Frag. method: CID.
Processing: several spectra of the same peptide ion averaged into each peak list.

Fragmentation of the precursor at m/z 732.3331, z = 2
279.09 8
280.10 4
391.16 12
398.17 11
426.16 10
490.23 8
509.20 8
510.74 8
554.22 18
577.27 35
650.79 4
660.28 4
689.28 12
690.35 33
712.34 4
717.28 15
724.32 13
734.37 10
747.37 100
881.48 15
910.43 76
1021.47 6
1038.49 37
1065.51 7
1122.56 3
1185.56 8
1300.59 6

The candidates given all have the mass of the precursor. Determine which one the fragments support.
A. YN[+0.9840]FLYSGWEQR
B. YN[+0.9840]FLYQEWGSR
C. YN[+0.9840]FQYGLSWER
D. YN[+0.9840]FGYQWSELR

Choice C, YN[+0.9840]FQYGLSWER.

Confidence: very strong, 99%
Peaks accounted for:
- 747.37: y6+
- 910.43: y7+
- 1038.49: y8+
- 577.27: y4+
- 690.35: y5+
- 554.22: b4+
- 717.28: b5+
- 391.16: int(N[+0.9840]FQ)
- 689.28: a5+
- 398.17: a3+
- 426.16: b3+
- 279.09: b2+
- 1185.56: y9+
- 510.74: y8-H2O++
- 490.23: y3+
- 1300.59: y10+
- 1021.47: y8-NH3+
- 650.79: y10++